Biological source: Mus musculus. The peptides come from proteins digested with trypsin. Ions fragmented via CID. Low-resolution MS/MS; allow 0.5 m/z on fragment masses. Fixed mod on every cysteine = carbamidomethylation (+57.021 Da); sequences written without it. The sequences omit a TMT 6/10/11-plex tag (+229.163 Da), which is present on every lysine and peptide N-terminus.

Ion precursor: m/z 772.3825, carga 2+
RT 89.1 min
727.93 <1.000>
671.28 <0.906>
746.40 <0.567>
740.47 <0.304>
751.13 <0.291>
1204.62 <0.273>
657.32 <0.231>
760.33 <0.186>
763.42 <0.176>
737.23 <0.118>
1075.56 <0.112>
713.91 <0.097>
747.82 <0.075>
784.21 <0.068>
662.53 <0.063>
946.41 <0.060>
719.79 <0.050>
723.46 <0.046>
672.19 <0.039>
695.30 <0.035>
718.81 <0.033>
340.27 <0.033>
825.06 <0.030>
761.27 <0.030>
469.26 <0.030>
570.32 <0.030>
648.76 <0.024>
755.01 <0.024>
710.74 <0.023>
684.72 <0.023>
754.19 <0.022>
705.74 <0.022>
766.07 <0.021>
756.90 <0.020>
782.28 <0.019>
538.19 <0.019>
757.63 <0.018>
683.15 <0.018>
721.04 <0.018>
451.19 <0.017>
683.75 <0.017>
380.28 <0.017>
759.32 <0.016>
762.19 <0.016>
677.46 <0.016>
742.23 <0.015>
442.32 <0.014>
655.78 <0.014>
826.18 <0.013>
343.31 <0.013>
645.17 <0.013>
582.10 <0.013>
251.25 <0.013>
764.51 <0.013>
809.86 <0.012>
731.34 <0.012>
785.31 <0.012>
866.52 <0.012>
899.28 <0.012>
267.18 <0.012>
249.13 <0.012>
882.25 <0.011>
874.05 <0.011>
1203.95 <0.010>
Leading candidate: SLTNDWEEHLA (0.99)
Modifications: only the fixed ones; Molecular formula: C65[13C]4H103N16[15N]O23; Calculated mass: 1542.7517 Da; Mass error: -0.8 ppm; Backbone bonds with an ion: 6 of 10; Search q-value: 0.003; Protein: Heat shock protein HSP 90-alpha (Hsp90aa1, P07901); Position in protein: 316-326; Peptide ends: one end was not made by the enzyme
Annotated peaks:
| m/z | ion |
|---|---|
| 727.93 | b10(2+) |
| 671.28 | b9(2+) |
| 1204.62 | b8 |
| 760.33 | b5 |
| 763.42 | precursor-H2O(2+) |
| 1075.56 | b7 |
| 946.41 | b6 |
| 340.27 | y3 |
| 761.27 | b5 13C |
| 469.26 | y4 |